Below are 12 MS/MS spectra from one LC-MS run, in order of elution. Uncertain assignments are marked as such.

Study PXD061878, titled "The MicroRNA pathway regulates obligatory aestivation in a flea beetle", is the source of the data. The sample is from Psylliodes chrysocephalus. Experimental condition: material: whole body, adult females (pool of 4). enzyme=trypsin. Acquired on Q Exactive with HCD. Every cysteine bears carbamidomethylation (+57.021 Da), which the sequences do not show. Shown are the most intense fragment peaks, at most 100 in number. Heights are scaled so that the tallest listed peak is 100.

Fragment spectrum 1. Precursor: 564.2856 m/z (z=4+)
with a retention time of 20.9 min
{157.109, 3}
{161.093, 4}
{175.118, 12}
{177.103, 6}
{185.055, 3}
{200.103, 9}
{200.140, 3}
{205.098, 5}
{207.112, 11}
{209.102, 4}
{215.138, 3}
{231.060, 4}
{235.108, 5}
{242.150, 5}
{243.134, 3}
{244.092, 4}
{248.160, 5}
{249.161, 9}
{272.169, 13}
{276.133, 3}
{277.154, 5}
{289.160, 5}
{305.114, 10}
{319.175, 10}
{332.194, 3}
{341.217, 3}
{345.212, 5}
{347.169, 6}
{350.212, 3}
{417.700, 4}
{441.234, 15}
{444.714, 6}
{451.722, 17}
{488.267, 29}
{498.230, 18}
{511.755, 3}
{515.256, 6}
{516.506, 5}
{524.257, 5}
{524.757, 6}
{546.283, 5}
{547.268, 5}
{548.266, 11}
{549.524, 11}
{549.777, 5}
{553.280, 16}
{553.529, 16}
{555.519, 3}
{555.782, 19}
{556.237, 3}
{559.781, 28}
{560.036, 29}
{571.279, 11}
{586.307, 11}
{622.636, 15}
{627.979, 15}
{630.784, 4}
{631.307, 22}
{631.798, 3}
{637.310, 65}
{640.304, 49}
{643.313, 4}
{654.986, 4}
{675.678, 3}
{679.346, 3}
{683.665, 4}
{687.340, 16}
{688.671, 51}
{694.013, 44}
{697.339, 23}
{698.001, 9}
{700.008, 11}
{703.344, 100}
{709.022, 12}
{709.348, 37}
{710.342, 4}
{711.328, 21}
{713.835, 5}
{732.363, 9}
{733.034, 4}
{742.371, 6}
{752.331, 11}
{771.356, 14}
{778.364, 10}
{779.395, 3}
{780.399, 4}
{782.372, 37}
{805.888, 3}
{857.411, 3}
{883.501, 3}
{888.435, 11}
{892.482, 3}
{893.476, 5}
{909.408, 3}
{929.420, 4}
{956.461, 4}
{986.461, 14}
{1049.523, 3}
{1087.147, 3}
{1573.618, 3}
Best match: RPEDNLRPEGDFERPTPTK
Est. probability: 95%
PTMs: none
Formula: C96H152N30O33
Stretches of unproven order: P2-D4, N5-R7, P8-D11, P15-T16
Fragment matches: b18³⁺ = 703.34, b16³⁺ = 637.31, b11²⁺ = 640.30, y8²⁺ = 488.27, precursor-NH3⁴⁺ = 560.04, precursor-H2O⁴⁺ = 559.78, b11-H2O²⁺ = 631.31, b4 = 498.23, y12²⁺ = 687.34, b7²⁺ = 441.23, b14³⁺ = 571.28, y15³⁺ = 586.31, y18³⁺ = 700.01, b13²⁺ = 778.36, y3 = 345.21, y2 = 248.16, b12²⁺ = 713.84, y6²⁺ = 350.21, b11-NH3²⁺ = 631.80, y18²⁺ = 1049.52

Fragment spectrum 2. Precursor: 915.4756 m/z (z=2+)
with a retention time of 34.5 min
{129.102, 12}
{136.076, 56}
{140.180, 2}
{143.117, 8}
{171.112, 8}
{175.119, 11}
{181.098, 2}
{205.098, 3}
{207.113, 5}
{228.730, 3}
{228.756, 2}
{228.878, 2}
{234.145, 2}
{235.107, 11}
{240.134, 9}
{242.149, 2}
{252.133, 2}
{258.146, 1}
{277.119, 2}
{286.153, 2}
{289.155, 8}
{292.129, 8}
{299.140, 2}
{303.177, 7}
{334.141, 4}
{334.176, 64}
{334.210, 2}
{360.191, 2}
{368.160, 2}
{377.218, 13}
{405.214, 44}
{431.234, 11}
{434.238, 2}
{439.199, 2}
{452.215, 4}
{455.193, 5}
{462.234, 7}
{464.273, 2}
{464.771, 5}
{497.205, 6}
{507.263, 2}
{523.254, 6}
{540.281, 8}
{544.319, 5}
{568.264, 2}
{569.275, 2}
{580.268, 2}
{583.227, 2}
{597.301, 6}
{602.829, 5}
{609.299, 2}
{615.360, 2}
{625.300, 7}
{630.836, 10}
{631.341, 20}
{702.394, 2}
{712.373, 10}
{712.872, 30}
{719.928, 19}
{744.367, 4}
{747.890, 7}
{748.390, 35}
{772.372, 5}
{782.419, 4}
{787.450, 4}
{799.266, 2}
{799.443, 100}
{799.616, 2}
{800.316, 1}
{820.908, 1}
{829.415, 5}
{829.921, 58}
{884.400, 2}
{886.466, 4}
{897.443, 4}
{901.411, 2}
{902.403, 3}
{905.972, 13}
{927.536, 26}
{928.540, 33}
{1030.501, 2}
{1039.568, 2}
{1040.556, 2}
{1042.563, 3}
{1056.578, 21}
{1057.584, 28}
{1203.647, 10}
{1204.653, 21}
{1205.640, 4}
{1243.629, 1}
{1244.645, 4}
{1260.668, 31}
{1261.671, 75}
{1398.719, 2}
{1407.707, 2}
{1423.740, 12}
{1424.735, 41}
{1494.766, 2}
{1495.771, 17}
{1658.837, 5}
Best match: unidentified
Several fragments fit a peptide of similar m/z: GIYAYGFEKPSAIQQR (2+, m/z 914.48): b2 = 171.11, y1 = 175.12, y2 = 303.18, b3 = 334.18, b4 = 405.21, y3 = 431.23, y4 = 544.32, y5 = 615.36, b6 = 625.30, y6 = 702.39, y7 = 799.44, b8 = 901.41, y8 = 927.54, y9 = 1056.58, y10 = 1203.65, y11 = 1260.67, y12 = 1423.74, y13 = 1494.77

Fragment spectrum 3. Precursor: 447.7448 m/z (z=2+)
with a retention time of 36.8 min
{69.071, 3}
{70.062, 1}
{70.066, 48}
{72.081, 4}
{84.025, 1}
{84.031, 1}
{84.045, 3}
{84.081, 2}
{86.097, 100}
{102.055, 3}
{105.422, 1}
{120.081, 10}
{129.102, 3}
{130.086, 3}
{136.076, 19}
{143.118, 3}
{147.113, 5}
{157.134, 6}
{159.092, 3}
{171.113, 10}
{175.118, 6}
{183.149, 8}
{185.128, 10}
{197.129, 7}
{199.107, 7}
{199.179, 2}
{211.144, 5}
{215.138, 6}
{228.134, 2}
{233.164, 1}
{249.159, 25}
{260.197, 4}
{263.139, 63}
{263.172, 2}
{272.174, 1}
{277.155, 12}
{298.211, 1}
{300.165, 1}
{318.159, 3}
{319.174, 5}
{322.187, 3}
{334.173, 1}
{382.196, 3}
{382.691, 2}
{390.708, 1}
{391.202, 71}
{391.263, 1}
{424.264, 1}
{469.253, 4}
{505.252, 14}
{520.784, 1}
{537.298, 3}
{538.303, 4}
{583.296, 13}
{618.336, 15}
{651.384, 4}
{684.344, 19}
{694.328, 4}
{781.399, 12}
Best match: IPTNFFR
Est. probability: 95%
PTMs: none
Formula: C43H63N11O10
Stretches of unproven order: none
Fragment matches: Imm-L/I = 86.10, y6²⁺ = 391.20, Imm-P = 70.07, y5 = 684.34, y4 = 583.30, y6 = 781.40, Imm-F = 120.08, int(PT-CO) = 171.11, a2 = 183.15, int(PT) = 199.11, y1 = 175.12, b2 = 211.14, y3 = 469.25, y6-H2O²⁺ = 382.20, y2 = 322.19, y6-NH3²⁺ = 382.69

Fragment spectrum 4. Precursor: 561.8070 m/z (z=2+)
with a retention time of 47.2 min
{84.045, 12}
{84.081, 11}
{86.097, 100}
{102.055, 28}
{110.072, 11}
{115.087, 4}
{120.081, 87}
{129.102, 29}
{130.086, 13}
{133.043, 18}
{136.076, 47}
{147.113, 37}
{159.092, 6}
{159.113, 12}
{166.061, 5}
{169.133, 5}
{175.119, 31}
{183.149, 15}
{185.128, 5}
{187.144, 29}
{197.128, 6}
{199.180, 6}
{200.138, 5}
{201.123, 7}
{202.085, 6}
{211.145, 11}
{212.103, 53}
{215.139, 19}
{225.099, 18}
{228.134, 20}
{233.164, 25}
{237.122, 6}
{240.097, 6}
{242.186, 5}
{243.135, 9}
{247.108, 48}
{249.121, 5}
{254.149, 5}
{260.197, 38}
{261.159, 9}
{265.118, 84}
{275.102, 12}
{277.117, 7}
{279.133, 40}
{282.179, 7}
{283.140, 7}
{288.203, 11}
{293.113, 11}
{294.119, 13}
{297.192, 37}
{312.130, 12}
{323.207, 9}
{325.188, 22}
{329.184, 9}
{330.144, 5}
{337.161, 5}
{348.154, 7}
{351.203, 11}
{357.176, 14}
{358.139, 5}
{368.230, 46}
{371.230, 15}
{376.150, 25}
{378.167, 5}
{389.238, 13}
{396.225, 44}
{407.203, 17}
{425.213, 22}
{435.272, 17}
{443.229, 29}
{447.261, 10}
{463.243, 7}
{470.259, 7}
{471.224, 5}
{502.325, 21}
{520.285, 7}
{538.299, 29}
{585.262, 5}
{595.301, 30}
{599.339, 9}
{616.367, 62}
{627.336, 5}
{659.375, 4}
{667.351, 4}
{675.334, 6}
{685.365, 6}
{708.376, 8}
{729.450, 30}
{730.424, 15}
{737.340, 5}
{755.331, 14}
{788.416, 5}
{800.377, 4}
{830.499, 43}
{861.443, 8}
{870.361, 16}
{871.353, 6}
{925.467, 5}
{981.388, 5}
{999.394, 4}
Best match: EYTLNLELK
Est. probability: 99%
PTMs: none
Formula: C51H83N11O17
Stretches of unproven order: E1-Y2
Fragment matches: Imm-L/I = 86.10, a2 = 265.12, y5 = 616.37, Imm-Y = 136.08, y7 = 830.50, y2 = 260.20, y1 = 147.11, y6 = 729.45, y1-H2O = 129.10, a1 = 102.06, b3-H2O = 376.15, y4 = 502.33, y3-H2O = 371.23, int(NLE) = 357.18, y1-NH3 = 130.09, y3 = 389.24, b2-H2O = 275.10, Imm-E-H2O = 84.05, Imm-K-NH3 = 84.08, b2 = 293.11, int(TLN) = 329.18, y5-NH3 = 599.34, int(LNLE) = 470.26, y2-H2O = 242.19
Probable co-eluting peptide: SHSIIFEDCCFLR (3+, m/z 561.93): y1 = 175.12, b2 = 225.10, y2 = 288.20, b3 = 312.13, b4 = 425.21, y3 = 435.27, b5 = 538.30, y4 = 595.30, b6 = 685.37, y5 = 755.33, y6 = 870.36

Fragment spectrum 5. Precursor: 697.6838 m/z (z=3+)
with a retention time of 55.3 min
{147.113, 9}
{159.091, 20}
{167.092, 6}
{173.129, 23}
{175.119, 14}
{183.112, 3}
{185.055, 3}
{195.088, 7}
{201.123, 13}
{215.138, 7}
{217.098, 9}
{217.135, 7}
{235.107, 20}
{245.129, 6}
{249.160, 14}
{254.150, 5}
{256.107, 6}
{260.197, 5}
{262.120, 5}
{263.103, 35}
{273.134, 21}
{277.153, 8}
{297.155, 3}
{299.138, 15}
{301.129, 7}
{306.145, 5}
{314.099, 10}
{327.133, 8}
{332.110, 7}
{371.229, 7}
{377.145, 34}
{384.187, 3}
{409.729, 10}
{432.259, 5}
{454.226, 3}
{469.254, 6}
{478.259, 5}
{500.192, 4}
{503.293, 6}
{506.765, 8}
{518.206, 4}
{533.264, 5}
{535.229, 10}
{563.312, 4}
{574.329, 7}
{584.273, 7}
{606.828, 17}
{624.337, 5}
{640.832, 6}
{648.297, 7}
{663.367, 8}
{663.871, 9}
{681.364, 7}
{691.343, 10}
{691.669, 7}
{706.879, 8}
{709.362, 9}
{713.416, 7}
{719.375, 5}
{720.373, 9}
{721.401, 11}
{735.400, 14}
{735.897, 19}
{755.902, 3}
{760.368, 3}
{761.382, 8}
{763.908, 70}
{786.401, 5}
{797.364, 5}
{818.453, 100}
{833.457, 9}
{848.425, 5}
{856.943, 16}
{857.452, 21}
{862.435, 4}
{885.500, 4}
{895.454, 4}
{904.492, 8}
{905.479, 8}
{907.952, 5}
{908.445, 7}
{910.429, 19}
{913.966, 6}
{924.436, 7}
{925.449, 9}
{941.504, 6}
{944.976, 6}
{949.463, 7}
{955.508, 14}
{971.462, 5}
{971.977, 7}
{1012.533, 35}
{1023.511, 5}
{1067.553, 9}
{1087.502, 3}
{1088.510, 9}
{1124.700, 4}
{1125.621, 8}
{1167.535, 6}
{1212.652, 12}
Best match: no confident match

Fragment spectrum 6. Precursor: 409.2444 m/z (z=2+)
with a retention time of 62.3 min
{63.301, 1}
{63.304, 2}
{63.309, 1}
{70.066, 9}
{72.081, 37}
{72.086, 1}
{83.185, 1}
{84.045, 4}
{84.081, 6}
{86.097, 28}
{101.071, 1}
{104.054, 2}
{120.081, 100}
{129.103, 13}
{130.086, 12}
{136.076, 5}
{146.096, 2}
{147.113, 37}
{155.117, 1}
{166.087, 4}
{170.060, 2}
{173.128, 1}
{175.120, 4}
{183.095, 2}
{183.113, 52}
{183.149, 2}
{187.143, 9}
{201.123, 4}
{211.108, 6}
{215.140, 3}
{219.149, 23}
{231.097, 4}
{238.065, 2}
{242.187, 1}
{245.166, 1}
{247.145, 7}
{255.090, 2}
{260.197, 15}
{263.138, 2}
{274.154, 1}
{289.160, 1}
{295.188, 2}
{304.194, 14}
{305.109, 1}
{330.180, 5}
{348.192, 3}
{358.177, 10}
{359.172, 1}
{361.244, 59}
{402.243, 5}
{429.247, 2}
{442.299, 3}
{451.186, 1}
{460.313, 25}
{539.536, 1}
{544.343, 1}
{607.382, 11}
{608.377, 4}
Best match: [Gln->pyro-Glu]-QVFVTLK
Est. probability: 80%
Fragment matches: Imm-F = 120.08, y3 = 361.24, a2 = 183.11, Imm-V = 72.08, y1 = 147.11, Imm-L/I = 86.10, y4 = 460.31, int(VF-CO) = 219.15, y2 = 260.20, y5²⁺ = 304.19, y1-H2O = 129.10, y1-NH3 = 130.09, y5 = 607.38, b3 = 358.18, int(TL-CO) = 187.14, int(VF) = 247.15, Imm-K-NH3 = 84.08, b2 = 211.11, a3 = 330.18, int(VT) = 201.12, a1 = 84.05, int(FVT) = 348.19, y4-H2O = 442.30, int(TL) = 215.14, y5-H2O²⁺ = 295.19, int(VT-CO) = 173.13, y2-H2O = 242.19, Imm-Q = 101.07

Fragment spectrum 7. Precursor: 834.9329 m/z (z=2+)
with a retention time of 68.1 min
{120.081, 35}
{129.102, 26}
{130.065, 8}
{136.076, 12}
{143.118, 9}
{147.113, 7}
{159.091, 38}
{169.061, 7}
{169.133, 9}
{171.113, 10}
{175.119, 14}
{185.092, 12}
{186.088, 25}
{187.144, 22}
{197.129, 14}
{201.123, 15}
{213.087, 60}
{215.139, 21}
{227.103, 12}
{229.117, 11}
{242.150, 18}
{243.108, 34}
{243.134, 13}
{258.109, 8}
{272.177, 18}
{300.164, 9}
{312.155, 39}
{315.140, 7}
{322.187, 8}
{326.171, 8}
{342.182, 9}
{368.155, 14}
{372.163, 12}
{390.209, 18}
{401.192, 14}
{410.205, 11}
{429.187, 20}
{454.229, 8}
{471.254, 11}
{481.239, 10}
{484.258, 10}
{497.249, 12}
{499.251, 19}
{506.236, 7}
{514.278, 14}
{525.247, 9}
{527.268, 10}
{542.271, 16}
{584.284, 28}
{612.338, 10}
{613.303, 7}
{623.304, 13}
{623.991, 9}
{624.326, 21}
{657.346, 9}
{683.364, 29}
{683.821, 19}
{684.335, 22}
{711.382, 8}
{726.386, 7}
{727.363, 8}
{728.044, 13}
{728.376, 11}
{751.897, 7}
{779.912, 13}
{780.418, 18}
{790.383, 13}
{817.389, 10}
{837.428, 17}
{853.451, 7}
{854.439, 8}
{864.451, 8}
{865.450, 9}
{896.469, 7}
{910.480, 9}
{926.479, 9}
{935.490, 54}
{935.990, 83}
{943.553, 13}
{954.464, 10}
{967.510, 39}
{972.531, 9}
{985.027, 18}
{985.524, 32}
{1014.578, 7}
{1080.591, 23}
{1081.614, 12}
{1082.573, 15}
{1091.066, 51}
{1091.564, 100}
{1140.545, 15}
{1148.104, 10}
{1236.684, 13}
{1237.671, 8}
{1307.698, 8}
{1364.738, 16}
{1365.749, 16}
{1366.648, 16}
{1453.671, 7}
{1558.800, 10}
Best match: not identified

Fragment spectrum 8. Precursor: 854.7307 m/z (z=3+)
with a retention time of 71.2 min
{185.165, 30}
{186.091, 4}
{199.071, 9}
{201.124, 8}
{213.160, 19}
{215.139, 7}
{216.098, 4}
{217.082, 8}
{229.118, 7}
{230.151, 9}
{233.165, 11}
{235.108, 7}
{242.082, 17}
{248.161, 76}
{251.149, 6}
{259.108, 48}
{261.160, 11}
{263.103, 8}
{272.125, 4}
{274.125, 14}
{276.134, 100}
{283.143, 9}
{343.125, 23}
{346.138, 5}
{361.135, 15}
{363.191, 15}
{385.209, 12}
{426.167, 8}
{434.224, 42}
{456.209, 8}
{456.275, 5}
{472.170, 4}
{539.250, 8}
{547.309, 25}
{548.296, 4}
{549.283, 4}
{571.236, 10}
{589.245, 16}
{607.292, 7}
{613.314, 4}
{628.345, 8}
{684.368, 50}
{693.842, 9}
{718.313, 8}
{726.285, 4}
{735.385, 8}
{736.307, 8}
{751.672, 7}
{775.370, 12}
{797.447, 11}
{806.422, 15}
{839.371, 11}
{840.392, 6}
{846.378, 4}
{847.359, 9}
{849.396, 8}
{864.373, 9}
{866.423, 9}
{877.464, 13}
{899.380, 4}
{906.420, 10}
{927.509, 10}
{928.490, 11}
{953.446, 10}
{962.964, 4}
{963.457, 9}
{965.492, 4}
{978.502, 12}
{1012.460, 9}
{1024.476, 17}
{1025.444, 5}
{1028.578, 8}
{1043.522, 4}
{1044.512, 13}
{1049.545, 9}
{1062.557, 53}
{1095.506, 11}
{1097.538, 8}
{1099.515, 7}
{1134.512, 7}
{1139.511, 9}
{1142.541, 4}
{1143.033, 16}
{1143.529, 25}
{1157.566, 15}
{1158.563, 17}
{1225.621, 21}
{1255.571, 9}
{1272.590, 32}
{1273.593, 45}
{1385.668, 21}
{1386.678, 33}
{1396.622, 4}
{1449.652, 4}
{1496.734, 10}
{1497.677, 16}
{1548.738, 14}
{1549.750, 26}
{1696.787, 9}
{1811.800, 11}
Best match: no confident match
Several fragments fit a peptide of similar m/z: FQSGSELDFYIDNDMIHIADTK (3+, m/z 853.73): y2 = 248.16, b2 = 276.13, y3 = 363.19, y4 = 434.22, y5 = 547.31, y6 = 684.37, y7 = 797.45, b8 = 864.37, y8 = 928.49, y9 = 1043.52, y10 = 1157.57, y11 = 1272.59, y12 = 1385.67, y13 = 1548.74

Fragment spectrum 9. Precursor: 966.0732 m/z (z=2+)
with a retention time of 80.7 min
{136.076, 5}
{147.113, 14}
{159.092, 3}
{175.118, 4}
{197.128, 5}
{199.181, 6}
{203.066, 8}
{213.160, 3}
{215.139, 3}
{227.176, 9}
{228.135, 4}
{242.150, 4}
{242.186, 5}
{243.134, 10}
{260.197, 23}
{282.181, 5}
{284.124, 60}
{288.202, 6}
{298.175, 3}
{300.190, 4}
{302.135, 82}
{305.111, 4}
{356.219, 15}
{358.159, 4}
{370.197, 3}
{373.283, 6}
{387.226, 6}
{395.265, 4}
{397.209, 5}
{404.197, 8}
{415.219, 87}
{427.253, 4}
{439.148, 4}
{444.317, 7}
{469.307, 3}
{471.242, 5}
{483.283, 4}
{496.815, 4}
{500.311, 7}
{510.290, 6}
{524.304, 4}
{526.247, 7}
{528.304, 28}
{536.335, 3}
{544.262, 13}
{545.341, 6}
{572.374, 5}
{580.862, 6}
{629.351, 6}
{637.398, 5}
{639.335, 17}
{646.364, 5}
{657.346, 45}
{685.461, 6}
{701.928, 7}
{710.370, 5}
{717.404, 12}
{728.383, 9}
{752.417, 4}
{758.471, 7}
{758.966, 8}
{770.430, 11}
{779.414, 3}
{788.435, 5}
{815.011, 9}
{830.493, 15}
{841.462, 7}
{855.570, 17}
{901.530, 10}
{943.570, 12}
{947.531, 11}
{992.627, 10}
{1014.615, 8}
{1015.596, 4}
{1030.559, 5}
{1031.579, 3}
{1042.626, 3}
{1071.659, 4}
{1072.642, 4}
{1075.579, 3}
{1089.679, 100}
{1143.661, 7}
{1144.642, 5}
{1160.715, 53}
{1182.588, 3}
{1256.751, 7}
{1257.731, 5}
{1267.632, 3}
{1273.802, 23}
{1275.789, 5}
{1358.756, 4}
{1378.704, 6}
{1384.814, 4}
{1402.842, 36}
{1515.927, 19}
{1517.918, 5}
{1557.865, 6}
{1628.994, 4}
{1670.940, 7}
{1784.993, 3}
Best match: no reliable match

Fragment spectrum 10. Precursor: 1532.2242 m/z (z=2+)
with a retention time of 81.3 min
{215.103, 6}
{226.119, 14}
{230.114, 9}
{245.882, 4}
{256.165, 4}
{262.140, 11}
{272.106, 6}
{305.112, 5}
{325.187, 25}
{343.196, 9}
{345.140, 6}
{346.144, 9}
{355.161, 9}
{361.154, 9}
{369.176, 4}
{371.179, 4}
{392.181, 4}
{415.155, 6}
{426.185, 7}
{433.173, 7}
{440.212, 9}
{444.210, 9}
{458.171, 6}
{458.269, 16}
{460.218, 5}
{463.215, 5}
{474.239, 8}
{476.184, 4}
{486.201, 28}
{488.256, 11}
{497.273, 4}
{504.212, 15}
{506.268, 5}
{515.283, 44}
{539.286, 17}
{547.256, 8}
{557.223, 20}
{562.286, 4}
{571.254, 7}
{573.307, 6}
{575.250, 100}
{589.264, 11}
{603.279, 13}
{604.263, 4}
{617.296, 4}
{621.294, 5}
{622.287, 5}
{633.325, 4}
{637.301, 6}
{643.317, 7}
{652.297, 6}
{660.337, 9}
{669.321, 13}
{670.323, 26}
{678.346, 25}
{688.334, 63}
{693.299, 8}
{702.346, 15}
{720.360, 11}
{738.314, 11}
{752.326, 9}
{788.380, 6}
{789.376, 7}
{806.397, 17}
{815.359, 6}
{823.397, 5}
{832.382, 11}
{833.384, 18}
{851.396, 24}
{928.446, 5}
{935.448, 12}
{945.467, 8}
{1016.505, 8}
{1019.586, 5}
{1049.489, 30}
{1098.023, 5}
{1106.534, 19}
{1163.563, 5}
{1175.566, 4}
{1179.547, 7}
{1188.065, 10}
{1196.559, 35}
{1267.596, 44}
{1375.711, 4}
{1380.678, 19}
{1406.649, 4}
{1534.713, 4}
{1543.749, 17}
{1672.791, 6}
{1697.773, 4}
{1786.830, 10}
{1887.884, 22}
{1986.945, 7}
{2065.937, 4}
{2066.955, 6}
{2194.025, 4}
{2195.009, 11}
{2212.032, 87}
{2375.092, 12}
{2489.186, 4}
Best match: no reliable match

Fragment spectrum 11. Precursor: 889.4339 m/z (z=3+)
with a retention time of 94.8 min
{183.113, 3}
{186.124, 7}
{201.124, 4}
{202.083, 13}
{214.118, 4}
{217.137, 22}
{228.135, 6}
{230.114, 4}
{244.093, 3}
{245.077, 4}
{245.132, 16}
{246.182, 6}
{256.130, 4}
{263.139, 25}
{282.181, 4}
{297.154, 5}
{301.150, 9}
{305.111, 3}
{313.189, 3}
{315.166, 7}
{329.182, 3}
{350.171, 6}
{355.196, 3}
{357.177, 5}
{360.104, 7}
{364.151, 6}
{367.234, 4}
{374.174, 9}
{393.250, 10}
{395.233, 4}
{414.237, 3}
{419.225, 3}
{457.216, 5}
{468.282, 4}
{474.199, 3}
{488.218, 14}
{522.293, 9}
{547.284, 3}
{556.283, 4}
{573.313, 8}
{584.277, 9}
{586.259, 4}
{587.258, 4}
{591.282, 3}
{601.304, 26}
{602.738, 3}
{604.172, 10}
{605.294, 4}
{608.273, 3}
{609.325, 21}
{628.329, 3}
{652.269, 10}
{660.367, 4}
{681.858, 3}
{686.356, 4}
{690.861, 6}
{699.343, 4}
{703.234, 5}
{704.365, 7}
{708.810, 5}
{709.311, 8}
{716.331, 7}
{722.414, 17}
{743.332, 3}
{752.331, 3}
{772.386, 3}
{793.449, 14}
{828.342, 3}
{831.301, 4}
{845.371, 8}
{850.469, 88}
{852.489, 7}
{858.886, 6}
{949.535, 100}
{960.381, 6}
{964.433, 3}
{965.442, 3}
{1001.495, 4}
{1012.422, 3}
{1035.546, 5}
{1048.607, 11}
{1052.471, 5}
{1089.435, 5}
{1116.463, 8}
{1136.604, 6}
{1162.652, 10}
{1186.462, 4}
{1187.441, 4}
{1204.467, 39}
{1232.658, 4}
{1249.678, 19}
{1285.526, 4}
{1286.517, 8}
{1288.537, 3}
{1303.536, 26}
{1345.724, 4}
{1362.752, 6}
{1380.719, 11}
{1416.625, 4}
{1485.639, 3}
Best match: no peptide assigned

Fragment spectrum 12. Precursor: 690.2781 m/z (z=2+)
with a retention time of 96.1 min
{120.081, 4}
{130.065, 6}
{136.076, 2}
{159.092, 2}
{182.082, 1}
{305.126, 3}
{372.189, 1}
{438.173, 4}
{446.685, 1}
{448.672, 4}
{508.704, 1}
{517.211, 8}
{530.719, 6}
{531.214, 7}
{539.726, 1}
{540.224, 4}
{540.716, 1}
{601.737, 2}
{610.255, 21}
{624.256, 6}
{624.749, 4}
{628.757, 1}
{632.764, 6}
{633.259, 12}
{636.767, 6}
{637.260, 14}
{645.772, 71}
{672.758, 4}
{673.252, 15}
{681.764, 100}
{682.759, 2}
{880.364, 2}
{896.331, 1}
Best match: no peptide assigned